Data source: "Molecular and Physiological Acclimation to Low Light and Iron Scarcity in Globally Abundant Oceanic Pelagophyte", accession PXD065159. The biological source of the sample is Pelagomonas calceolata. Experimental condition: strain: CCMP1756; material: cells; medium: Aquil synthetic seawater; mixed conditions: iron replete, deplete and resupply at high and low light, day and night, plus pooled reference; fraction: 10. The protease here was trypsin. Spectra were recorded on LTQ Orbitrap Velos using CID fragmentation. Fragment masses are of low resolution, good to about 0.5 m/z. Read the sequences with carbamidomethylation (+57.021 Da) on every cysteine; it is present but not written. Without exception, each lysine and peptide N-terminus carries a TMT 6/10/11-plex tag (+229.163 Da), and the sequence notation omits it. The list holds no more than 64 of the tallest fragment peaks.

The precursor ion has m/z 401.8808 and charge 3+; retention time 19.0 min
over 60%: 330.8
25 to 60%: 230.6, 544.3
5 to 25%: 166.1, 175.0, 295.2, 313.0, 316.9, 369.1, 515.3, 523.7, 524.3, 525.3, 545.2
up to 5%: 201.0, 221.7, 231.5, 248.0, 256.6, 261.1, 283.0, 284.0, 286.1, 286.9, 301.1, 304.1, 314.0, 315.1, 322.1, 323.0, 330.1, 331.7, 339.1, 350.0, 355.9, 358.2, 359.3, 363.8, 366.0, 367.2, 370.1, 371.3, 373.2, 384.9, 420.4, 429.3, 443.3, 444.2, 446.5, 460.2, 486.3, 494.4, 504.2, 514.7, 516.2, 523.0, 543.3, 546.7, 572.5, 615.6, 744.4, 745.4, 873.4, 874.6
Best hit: GAADAEERR
Probability: 99%
Formula: C45[13C]4H83N16[15N]O18
Bond coverage: 7 of 8
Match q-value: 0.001
From protein: NUA/TPR/MLP1-2-like domain-containing protein (PECAL_3P24240, A0A8J2SI50)
Order not fixed by the main ion series: G1-A2
Ion assignments: y1 175.0 | y2^2+ 166.1 | y3^2+ 230.6 | y4^2+ 295.2 | y5^2+ 330.8 | b2 358.2 | b3 429.3 | b4 544.3 | b6 744.4 | b7 873.4 | b8^2+ 515.3 | b4 13C 545.2 | b6 13C 745.4 | b7 13C 874.6